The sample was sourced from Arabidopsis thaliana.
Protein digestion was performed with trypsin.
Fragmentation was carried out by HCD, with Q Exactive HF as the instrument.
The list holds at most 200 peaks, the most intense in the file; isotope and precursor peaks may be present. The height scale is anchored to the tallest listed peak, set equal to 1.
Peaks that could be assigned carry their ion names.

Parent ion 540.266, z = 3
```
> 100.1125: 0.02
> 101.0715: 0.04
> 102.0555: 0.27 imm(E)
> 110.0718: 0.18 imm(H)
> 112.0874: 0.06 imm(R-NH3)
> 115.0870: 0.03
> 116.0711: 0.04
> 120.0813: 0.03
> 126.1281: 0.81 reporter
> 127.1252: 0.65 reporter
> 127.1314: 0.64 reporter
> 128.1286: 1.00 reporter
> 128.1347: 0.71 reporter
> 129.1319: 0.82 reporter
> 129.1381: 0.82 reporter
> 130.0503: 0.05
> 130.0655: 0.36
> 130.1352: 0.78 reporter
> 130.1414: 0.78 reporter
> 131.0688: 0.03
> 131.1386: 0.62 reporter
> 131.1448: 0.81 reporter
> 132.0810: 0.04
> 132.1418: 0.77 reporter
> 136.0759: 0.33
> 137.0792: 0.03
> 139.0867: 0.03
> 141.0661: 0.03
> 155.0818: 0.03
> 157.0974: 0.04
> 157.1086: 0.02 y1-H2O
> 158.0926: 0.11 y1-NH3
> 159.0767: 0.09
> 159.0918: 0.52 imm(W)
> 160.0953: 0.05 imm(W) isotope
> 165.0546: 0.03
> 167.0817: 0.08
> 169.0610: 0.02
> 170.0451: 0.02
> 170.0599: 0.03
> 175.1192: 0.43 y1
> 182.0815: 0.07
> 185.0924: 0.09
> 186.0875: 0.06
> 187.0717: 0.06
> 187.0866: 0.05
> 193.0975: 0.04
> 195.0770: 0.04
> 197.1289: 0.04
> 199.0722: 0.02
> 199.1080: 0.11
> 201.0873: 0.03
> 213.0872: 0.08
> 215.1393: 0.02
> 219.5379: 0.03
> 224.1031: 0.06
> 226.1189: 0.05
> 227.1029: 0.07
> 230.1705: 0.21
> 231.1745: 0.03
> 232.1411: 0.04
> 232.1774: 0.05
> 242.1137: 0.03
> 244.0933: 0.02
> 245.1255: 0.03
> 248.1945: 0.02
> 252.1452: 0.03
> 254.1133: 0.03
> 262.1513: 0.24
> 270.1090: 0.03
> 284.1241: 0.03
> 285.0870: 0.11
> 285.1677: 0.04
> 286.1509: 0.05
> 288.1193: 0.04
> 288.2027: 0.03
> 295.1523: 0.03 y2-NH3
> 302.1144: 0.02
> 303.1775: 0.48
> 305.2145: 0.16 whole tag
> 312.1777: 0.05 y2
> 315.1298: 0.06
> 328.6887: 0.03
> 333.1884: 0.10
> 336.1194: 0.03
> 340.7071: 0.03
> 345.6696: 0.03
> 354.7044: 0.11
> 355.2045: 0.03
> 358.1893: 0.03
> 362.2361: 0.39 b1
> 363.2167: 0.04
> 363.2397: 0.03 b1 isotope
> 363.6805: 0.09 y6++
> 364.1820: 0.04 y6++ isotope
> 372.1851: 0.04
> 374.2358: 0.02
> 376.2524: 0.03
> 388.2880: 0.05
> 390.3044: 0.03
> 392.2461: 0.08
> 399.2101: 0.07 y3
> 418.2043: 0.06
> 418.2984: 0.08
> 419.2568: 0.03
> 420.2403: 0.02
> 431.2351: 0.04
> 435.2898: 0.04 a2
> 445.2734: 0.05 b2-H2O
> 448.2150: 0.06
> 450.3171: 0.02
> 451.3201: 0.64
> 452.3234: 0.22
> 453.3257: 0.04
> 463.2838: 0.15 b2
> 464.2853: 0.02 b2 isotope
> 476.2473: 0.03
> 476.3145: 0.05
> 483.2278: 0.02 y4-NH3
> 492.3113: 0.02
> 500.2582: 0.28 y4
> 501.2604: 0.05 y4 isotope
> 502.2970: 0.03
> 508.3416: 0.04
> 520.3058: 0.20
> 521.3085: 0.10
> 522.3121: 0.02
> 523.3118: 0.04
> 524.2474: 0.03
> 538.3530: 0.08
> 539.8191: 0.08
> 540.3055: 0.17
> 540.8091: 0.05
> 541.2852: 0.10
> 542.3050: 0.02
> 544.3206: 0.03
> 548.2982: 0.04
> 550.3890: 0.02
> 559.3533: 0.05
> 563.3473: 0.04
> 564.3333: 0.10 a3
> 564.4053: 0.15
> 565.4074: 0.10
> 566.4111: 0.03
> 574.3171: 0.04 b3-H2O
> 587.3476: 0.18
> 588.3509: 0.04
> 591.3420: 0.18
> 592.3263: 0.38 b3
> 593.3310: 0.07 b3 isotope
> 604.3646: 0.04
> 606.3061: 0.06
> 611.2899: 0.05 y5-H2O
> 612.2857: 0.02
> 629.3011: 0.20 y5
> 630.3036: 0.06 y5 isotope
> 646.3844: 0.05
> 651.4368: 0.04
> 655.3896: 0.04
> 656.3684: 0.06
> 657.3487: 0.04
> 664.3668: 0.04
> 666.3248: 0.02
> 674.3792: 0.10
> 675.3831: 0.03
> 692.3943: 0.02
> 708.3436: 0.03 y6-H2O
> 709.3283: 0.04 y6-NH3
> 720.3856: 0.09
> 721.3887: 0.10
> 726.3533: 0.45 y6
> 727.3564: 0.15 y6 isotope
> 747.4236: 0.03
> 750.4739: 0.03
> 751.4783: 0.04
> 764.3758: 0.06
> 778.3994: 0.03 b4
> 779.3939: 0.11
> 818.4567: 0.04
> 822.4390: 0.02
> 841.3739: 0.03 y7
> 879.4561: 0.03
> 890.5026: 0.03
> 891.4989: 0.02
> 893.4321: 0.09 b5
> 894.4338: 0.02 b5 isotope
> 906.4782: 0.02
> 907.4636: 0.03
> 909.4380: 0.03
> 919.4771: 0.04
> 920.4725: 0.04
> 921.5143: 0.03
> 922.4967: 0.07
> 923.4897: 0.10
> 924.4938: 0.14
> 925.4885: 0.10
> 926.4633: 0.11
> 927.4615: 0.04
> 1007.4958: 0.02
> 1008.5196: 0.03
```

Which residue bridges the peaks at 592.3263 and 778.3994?
The spacing of 186.0731 matches tryptophan (W), whose residue mass is 186.0793.

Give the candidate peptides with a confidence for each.
(tmtpro)-GTEWDPETSHR
P(correct): 99%

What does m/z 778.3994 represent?
Peak at m/z 778.3994, assigned b4: the first 4 residues (GTEW), charge 1+.

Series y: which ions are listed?
y1, y2, y3, y4, y5, y6 and y7.